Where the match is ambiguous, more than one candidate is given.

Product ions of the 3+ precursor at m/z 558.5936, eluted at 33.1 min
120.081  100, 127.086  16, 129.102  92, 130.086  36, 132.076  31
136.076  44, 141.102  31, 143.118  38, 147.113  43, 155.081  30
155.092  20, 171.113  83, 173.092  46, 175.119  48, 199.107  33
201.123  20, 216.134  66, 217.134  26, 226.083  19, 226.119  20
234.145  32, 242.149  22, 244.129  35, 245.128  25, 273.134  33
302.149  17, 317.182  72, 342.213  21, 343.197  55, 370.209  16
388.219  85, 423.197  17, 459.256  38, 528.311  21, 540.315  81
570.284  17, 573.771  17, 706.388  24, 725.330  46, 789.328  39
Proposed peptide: NQDLGPFISHEM[Oxidation]NR
Match confidence: tentative, 60%
Not ruled out: something unlisted (tentative, 40%)
Fragment ions: [(120.08, "Imm-F"), (175.12, "y1"), (226.08, "b2-NH3"), (573.77, "y9++"), (725.33, "y6-CH4SO"), (789.33, "y6")]

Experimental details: The sample originates from Escherichia coli. Protease for the digest: trypsin. Measured on Q Exactive (HCD).